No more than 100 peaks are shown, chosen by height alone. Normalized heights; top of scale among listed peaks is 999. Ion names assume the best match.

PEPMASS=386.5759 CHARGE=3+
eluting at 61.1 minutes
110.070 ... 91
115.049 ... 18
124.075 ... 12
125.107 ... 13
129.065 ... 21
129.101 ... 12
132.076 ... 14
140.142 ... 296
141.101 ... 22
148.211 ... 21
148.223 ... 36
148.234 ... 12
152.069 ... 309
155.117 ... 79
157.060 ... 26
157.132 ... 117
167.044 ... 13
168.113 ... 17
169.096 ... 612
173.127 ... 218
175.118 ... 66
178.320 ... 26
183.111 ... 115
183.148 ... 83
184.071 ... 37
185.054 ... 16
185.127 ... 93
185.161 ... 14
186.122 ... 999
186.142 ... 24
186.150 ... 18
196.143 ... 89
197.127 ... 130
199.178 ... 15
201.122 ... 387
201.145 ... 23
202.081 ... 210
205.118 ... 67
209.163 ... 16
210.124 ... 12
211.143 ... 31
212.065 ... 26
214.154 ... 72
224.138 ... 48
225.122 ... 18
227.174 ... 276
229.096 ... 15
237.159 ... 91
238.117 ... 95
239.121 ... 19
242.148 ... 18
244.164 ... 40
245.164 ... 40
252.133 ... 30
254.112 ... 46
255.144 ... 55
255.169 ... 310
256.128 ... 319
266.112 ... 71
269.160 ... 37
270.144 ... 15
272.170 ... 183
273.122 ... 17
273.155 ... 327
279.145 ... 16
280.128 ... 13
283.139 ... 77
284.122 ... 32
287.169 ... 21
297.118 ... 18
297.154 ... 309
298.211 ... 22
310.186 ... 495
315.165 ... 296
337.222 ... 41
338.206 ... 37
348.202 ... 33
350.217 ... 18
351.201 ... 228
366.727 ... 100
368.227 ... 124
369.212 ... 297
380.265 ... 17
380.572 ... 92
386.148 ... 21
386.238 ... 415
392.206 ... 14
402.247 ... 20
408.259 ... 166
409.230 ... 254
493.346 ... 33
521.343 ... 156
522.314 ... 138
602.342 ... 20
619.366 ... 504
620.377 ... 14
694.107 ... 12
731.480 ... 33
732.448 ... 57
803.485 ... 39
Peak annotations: 175.118: y1 | 272.170: y2 | 409.230: y3 | 205.118: y3^2 | 522.314: y4 | 619.366: y5 | 310.186: y5^2 | 732.448: y6 | 366.727: y6^2 | 803.485: y7 | 402.247: y7^2 | 242.148: b2 | 255.144: y2-NH3 | 392.206: y3-NH3 | 602.342: y5-NH3 | 224.138: b2-H2O | 225.122: b2-NH3 | 337.222: b3-H2O | 338.206: b3-NH3 | 408.259: b4-H2O | 521.343: b5-H2O | 731.480: b7-H2O | 214.154: a2 | 380.572: precursor-H2O^3 | 298.211: int(LLA) | 348.202: int(PLH) | 110.070: immonium H
Best candidate: QLLALPLHPR [99%]
Modified residues: none; Formula: C54H92N16O12; Precursor mass error: -1.9 ppm; Observed mass: 1156.706 Da

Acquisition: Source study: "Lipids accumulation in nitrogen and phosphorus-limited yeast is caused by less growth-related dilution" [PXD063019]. Species listed for the study: Yarrowia lipolytica and Rhodotorula toruloides. Sample conditions: strain: IFO0880; material: cells; method: label-free data-dependent acquisition, Orbitrap Fusion Lumos. Peptides were generated by digestion with trypsin. Which fragmentation method? HCD.